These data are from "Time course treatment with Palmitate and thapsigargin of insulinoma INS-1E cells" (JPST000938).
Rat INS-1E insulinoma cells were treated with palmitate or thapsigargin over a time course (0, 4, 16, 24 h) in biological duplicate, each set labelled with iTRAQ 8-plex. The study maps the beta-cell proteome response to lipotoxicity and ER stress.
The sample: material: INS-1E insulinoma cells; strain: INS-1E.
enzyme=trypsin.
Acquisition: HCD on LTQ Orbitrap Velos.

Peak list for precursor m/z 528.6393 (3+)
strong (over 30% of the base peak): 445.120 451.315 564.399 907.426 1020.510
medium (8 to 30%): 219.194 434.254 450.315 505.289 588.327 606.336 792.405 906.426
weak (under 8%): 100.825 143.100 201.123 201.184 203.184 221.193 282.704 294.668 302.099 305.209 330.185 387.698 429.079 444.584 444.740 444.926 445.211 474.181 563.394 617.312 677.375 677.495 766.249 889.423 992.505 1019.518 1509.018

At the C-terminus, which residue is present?
K (lysine).

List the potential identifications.
(+304.21)-EATADDLIK(+304.21)
Assignment confidence: confident

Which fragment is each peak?
451.32 [y1], 564.40 [y2], 282.70 [y2++], 434.25 [b1], 505.29 [b2], 606.34 [b3], 677.38 [b4], 792.41 [b5], 907.43 [b6], 1020.51 [b7], 588.33 [b3-H2O], 889.42 [b6-H2O], 992.51 [a7], 302.10 [int. ADD], 305.21 [tag ion]

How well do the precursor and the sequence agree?
Against the calculated m/z of 528.6415, the error is -4.2 ppm.